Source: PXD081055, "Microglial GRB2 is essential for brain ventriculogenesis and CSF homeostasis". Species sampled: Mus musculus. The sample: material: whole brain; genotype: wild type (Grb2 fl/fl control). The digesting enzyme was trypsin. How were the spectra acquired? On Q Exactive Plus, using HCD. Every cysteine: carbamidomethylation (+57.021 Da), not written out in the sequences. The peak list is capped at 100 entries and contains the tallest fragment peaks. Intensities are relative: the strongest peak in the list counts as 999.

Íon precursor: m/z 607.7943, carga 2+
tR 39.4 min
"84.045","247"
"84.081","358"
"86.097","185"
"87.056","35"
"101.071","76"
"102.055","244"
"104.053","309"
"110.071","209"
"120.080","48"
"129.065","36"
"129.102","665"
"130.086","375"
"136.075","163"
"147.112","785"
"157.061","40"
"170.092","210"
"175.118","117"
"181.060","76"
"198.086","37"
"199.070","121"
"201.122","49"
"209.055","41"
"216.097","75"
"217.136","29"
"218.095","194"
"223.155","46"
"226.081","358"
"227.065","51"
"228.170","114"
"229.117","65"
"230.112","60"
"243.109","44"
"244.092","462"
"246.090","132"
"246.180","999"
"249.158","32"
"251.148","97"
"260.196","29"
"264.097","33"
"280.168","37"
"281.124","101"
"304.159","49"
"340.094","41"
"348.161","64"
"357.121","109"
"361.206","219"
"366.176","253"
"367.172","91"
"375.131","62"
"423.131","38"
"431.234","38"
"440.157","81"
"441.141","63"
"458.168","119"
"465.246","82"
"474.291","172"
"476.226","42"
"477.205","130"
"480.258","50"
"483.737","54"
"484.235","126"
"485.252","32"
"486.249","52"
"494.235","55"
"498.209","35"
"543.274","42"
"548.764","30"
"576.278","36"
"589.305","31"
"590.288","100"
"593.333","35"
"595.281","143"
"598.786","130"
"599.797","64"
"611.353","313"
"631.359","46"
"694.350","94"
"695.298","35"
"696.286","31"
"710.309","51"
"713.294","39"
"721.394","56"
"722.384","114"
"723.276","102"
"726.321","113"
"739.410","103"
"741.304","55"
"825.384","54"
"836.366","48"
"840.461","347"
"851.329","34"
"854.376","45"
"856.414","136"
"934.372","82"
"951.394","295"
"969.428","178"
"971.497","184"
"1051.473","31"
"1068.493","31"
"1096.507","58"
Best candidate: ENMTQHLDVK
Reliability: 99%
PTMs: none; Formula: C50H83N15O18S; Monoisotopic mass: 1213.5761 Da; Error: -1.7 ppm; Bonds covered: 9 of 9; Protein's organism: Mus musculus; Observed mass: 1213.574 Da; Order not shown by the fragments: none
Identified fragments: 246.18 y2; 147.11 y1; 129.10 y1-H2O; 244.09 b2; 130.09 y1-NH3; 226.08 b2-H2O; 84.08 imm K-NH3; 840.46 y7; 611.35 y5; 104.05 imm M; 951.39 b8-H2O; 366.18 int HLD; 84.05 imm E-H2O; 102.06 a1; 361.21 y3; 110.07 imm H; 218.10 int NM-CO; 86.10 imm L/I; 971.50 y8; 969.43 b8; 474.29 y4; 246.09 int NM; 598.79 precursor-H2O++; 458.17 b4-H2O; 228.17 y2-H2O; 722.38 y6-NH3; 357.12 b3-H2O; 739.41 y6; 723.28 b6-H2O; 251.15 int HL; 367.17 int TQH; 465.25 int HLDV; 101.07 imm Q; 216.10 a2; 229.12 int LD; 375.13 b3; 230.11 int TQ; 721.39 y6-H2O; 494.24 int QHLD; 741.30 b6; 486.25 y8++; 227.07 b2-NH3; 480.26 int TQHL; 201.12 int LD-CO; 836.37 b7-H2O; 223.16 int HL-CO; 854.38 b7; 543.27 y9++; 87.06 imm N; 498.21 int MTQH; 593.33 y5-H2O; 1068.49 b9